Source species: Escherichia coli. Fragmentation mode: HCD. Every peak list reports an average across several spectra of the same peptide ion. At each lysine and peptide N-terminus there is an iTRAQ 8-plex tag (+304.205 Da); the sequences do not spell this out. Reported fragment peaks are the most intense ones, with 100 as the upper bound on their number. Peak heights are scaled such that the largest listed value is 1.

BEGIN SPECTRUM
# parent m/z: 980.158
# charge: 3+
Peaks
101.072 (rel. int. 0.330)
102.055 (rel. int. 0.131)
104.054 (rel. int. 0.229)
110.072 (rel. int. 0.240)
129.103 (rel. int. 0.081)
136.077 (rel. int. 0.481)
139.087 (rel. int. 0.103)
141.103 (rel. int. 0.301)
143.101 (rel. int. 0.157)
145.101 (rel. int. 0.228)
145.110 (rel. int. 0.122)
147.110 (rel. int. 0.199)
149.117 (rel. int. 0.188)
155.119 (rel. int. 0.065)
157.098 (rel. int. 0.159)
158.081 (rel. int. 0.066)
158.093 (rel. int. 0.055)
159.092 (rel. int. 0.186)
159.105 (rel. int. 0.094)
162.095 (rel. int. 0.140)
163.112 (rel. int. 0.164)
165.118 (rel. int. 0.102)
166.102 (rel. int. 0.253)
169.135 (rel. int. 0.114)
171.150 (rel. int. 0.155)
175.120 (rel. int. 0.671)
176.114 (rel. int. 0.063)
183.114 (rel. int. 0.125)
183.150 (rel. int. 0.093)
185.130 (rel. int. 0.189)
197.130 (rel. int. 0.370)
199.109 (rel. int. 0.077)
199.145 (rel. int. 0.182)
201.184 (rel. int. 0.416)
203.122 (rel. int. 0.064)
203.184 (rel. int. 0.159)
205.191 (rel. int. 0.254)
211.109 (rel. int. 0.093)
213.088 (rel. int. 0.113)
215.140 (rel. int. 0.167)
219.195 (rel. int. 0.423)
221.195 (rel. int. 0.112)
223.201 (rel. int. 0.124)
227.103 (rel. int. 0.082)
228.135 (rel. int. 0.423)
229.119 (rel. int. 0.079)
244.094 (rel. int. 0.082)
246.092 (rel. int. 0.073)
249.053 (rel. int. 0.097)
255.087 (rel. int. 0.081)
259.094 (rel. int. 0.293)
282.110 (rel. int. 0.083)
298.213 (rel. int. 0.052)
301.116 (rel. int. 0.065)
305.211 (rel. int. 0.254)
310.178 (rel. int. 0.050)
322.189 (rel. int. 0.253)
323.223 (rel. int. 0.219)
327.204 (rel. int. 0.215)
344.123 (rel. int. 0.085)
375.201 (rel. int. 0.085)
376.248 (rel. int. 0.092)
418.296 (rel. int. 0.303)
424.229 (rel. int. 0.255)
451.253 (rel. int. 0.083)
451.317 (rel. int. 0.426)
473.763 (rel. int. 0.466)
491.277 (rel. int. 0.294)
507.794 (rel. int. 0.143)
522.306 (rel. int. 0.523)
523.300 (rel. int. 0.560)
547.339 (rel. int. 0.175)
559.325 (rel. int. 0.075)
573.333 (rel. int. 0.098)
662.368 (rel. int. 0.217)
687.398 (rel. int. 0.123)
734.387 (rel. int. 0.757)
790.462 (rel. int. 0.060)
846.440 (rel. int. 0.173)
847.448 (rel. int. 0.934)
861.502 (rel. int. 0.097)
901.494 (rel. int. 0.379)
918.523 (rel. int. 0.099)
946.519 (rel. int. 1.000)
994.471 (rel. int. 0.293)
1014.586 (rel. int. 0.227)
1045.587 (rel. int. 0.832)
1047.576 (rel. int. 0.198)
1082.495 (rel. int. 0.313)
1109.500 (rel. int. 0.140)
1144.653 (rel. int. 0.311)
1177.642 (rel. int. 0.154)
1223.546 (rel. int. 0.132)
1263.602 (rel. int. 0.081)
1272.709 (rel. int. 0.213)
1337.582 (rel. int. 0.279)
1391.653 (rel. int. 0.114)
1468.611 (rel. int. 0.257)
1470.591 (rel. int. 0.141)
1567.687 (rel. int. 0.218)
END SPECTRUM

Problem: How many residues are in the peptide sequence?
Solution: Residues: 23.

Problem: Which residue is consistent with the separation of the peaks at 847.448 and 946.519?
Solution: The match is valine (V): gap 99.071, residue mass 99.068.

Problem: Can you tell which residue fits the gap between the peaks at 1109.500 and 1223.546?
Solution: The distance between the peaks is 114.046, which fits the residue mass of asparagine (N), 114.043.

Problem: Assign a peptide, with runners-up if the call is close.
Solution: LEDGQVVVQVVMNNDMEPDSIFR
Conf.: firm

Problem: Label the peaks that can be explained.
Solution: 101.072: immonium Q, 102.055: immonium E, 104.054: immonium M, 158.093: y_1-NH3, 175.120: y_1, 298.213: int VVV, 301.116: int DGQ, 305.211: intact tag, 322.189: y_2, 327.204: int QVV, 344.123: int NND, 418.296: b_1, 522.306: y_4, 547.339: b_2, 662.368: b_3, 734.387: y_6, 847.448: b_5, 918.523: a_6, 946.519: b_6, 994.471: y_8, 1045.587: b_7, 1109.500: y_9, 1144.653: b_8, 1223.546: y_10, 1272.709: b_9, 1337.582: y_11, 1468.611: y_12, 1567.687: y_13

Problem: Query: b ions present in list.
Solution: b1, b2, b3, b5, b6, b7, b8 and b9.